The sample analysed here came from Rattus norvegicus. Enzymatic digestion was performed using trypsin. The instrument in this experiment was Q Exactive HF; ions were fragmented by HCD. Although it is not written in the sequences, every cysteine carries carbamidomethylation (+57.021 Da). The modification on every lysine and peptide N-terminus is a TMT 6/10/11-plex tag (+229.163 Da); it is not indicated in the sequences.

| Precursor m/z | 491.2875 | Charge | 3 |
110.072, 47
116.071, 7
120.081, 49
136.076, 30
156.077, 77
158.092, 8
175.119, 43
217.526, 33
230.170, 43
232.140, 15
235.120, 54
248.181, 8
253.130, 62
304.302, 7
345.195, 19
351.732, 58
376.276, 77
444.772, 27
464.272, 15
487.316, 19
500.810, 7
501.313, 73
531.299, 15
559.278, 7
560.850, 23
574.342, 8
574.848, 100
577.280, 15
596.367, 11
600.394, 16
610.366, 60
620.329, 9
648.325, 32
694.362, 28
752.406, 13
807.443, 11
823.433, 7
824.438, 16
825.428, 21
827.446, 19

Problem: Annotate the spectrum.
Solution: 110.072 H immonium, 120.081 F immonium, 156.077 y1, 230.170 whole tag, 235.120 y2-H2O, 253.130 y2, 351.732 b2++, 444.772 b3++, 501.313 b4++, 574.848 b5++, 610.366 b6++

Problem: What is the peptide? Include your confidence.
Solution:
* KDWLFAPH (high, 99%)

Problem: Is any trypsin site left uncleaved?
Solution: Number missed: 1, directly after K1.

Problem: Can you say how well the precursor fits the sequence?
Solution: Theory gives m/z 491.2869; the error is then +1.2 ppm.